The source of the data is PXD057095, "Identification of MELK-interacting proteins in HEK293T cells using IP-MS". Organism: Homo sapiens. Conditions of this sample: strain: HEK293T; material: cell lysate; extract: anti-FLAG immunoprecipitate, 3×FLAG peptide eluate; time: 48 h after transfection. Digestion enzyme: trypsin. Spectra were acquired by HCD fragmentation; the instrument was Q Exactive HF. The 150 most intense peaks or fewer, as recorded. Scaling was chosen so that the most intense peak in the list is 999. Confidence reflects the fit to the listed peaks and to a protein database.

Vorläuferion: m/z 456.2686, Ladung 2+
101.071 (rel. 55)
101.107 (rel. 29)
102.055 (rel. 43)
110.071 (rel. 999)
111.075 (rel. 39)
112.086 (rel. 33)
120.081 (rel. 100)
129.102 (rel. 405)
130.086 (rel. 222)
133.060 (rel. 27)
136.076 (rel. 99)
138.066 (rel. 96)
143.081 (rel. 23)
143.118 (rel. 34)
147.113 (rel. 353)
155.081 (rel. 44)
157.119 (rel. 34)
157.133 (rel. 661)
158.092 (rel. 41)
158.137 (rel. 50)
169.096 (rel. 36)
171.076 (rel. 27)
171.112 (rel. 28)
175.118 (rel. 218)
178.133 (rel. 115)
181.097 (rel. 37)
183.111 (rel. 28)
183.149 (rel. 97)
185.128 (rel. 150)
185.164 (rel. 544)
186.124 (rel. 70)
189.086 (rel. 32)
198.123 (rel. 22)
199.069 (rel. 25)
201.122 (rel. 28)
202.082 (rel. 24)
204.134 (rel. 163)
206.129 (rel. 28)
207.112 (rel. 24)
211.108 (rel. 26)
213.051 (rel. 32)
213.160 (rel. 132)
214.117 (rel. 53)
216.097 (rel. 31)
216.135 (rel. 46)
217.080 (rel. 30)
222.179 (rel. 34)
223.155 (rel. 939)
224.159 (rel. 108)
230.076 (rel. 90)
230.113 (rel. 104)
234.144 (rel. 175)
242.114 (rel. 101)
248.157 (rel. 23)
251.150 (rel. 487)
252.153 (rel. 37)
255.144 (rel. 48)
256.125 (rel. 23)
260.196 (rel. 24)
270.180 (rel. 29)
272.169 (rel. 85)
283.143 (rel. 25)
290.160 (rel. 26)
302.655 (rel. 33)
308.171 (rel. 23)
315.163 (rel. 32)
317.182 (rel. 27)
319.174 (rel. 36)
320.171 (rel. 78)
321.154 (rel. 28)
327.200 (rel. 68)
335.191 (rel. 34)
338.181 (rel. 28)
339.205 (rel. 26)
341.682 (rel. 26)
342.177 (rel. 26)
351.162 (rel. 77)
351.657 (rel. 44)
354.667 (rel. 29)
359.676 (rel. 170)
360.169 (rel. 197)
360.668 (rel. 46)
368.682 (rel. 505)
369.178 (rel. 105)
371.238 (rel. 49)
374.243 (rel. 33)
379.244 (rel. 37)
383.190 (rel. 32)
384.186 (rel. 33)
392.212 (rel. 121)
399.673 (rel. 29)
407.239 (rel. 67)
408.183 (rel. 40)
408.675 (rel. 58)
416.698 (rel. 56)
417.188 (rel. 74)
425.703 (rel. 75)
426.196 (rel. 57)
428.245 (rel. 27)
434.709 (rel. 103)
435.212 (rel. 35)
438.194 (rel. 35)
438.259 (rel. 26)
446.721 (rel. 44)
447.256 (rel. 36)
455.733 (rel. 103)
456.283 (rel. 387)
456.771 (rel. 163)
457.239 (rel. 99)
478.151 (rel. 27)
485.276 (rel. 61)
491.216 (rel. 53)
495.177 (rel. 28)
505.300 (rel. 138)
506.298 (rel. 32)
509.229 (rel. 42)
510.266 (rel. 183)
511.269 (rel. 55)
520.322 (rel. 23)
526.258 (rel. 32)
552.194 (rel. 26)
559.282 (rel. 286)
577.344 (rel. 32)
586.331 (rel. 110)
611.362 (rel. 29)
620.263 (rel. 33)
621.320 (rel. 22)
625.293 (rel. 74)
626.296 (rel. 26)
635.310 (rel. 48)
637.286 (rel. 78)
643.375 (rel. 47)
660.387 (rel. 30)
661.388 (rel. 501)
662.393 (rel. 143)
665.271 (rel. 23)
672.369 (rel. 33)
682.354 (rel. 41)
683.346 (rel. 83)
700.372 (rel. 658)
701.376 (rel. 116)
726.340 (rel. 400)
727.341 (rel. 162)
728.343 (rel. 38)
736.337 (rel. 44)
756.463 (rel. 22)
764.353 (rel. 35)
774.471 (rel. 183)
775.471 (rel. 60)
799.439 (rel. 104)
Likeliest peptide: HIGVLGTSK
How sure: near certain, 99%
Other contenders: none close
Calculated mass: 910.5236 Da | Error: -1.1 ppm | Matched intensity: 35% | From protein: Phosphorylase b kinase regulatory subunit alpha, liver isoform (PHKA2, P46019) | Residues: 501-509 | Species: Homo sapiens | Precursor neutral mass: 910.523 Da | Residues the ladder does not order: none
Assignments: y1 = 147.113; y2 = 234.144; y3 = 335.191; y4 = 392.212; y5 = 505.300; y7 = 661.388; y8 = 774.471; b2 = 251.150; b3 = 308.171; b4 = 407.239; b5 = 520.322; b6 = 577.344; y1-H2O = 129.102; y1-NH3 = 130.086; y2-H2O = 216.135; y3-H2O = 317.182; y7-H2O = 643.375; y8-H2O = 756.463; b3-H2O = 290.160; b7-H2O = 660.387; a2 = 223.155; a4 = 379.244; IGV internal = 270.180; GVLG internal = 327.200; imm K = 101.107; imm H = 110.071; imm H 13C = 111.075; a2 13C = 224.159; b2 13C = 252.153; y7 13C = 662.393; y8 13C = 775.471